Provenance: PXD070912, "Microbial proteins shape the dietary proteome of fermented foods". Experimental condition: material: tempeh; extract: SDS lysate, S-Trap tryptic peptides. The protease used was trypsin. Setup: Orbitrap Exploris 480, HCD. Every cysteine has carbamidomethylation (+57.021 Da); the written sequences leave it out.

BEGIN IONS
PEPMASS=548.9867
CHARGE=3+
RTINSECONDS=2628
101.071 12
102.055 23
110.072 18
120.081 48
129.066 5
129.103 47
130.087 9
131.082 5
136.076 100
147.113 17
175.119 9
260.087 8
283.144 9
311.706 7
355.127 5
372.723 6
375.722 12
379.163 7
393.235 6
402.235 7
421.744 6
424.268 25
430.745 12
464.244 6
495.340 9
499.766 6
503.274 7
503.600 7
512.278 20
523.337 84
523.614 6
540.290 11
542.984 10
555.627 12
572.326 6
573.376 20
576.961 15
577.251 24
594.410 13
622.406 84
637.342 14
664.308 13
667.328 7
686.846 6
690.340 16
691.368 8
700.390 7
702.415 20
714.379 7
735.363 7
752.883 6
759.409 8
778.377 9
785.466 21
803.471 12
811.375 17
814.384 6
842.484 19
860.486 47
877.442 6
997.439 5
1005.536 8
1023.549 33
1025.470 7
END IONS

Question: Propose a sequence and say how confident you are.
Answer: RGPLVVYGTEGAKAVK 99%

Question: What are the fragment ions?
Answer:
  101.071 int. GA-CO
  102.055 E immonium
  129.066 int. GA
  129.103 y1-H2O
  130.087 y1-NH3
  136.076 Y immonium
  147.113 y1
  311.706 b6^2
  393.235 b7^2
  402.235 y8^2
  421.744 b8^2
  424.268 b4
  430.745 y9^2
  495.340 a5
  503.274 y10-H2O^2
  512.278 y10^2
  523.337 b5
  542.984 precursor-H2O^3
  573.376 y6
  594.410 a6
  622.406 b6
  700.390 b14^2
  702.415 y7
  785.466 b7
  803.471 y8
  842.484 b8
  860.486 y9
  1005.536 y10-H2O
  1023.549 y10